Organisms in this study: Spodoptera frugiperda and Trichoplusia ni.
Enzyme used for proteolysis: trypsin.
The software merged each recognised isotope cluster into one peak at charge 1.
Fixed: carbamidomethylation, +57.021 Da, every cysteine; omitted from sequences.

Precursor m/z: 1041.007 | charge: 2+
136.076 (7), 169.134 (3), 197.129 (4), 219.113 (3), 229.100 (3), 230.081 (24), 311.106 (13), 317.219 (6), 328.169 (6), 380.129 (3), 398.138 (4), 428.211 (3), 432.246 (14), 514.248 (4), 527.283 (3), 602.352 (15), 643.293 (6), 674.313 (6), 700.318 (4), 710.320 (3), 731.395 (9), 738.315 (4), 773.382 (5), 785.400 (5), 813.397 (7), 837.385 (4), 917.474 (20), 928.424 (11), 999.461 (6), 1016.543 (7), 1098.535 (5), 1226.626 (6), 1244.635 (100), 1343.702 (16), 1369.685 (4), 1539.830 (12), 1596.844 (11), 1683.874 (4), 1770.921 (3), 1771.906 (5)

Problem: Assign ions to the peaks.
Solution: 317.219 -> y3, 432.246 -> y4, 602.352 -> y6, 731.395 -> y7, 917.474 -> y8, 1016.543 -> y9, 1244.635 -> y11, 1343.702 -> y12, 1539.830 -> y14, 1596.844 -> y15, 1683.874 -> y16, 1770.921 -> y17, 311.106 -> b2, 398.138 -> b3, 738.315 -> b7, 837.385 -> b8, 1226.626 -> y11-H2O, 380.129 -> b3-H2O, 674.313 -> b7-CH4SO, 773.382 -> b8-CH4SO, 710.320 -> a7, 169.134 -> int(PV-CO), 197.129 -> int(PV), 229.100 -> int(PM), 328.169 -> int(VPM), 514.248 -> int(PMVW), 643.293 -> int(PMVWE), 700.318 -> int(PMVWEG), 136.076 -> imm(Y)

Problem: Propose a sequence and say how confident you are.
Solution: YM(+15.99)SSGPVVPMVWEGLN(+0.98)AVK
Est. probability: 0.99